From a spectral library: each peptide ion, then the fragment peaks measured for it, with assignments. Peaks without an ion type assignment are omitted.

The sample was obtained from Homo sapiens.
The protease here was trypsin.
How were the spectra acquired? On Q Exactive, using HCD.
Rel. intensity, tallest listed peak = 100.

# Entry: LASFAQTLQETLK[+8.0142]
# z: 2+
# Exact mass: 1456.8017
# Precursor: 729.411
mz,Height,assignment
101.071,20,imm Q
120.081,68,imm F
137.117,17,y1-H2O
155.127,32,y1
157.134,72,a2
185.129,99,b2
200.103,20,internal AQ
207.113,77,internal SF-CO
235.108,45,internal SF
254.151,44,b3-H2O
272.160,45,b3
288.134,26,internal ASF-H2O
306.145,19,internal ASF
369.259,20,y3
377.183,20,internal ASFA
498.300,17,y4
626.363,35,y5
739.446,43,y6
840.491,78,y7
951.528,42,y8-NH3
968.553,60,y8
1039.589,100,y9
1186.662,27,y10
1273.684,40,y11
END
Match confidence: 99%